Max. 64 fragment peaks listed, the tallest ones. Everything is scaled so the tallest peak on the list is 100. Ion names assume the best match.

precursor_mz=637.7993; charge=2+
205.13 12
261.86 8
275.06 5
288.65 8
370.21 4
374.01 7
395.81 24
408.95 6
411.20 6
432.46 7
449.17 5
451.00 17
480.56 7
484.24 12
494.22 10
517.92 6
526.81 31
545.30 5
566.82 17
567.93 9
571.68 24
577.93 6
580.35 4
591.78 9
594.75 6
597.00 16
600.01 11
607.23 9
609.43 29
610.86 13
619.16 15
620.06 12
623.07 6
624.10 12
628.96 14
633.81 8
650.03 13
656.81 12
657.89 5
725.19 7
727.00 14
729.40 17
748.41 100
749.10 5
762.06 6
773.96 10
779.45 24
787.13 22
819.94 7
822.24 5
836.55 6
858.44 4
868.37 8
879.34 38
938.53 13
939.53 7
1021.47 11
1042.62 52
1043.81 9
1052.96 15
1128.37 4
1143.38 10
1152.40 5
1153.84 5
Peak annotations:
- 748.41: y6
- 879.34: y7 +M
- 1042.62: y8 +Y
- 1143.38: y9 +T
- 395.81: b3 +MTY
- 526.81: b4 +M
- 624.10: b5 +P
- 725.19: b6 +T
- 822.24: b7-H2O
- 205.13: a2
- 628.96: parent-H2O^2
- 1043.81: y8 13C
Interpretation: MTYMPTDFLR (0.99)
Elemental formula: C57H87N13O16S2 | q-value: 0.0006 | Protein: Phosphatidylglycerol lysyltransferase domain-containing protein (Defa_07190, A0ABQ0E6L7) | Location: 279-288

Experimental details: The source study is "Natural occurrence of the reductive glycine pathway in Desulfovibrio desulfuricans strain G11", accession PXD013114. The sample was prepared from Desulfovibrio falkowii. Sample conditions: strain: G11 (DSM 7057); material: cells; medium: heterotrophic (acetate/H2/CO2/sulphate); time: late exponential phase. Protease: trypsin. Spectra from LTQ Orbitrap, fragmentation method CID. MS2 resolution: low (0.5 m/z tolerance).